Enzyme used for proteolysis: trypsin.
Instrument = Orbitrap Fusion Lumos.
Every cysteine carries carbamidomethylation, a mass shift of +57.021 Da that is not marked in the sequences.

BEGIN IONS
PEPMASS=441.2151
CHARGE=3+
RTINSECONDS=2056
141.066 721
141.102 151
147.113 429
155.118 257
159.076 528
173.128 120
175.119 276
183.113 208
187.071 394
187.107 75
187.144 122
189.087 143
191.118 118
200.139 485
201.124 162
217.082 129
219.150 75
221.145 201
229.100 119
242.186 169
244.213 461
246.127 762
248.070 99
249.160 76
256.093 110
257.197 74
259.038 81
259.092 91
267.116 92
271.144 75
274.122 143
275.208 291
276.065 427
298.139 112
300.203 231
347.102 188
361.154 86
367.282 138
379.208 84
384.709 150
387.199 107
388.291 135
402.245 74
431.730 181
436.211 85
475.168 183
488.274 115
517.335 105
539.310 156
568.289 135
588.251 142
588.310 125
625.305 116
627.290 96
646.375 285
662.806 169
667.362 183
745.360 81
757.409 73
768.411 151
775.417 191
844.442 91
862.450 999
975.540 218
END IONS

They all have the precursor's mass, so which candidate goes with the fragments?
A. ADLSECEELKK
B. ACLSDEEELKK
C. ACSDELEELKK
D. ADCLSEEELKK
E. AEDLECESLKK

It's D: ADCLSEEELKK. How many b and y ions does each candidate match? 7 for A, 6 for B, 5 for C, 13 for D and 3 for E.

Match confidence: 0.99
What each peak is: 862.450: y7, 159.076: a2, 147.113: y1, 187.071: b2, 275.208: y2, 646.375: y5, 975.540: y8, 775.417: y6, 347.102: b3, 475.168: SEEE internal, 431.730: y7++, 388.291: y3, 568.289: y9++, 488.274: y8++, 517.335: y4, 844.442: y7-H2O, 361.154: CLS internal, 379.208: y6-H2O++, 257.197: y2-H2O, 757.409: y6-H2O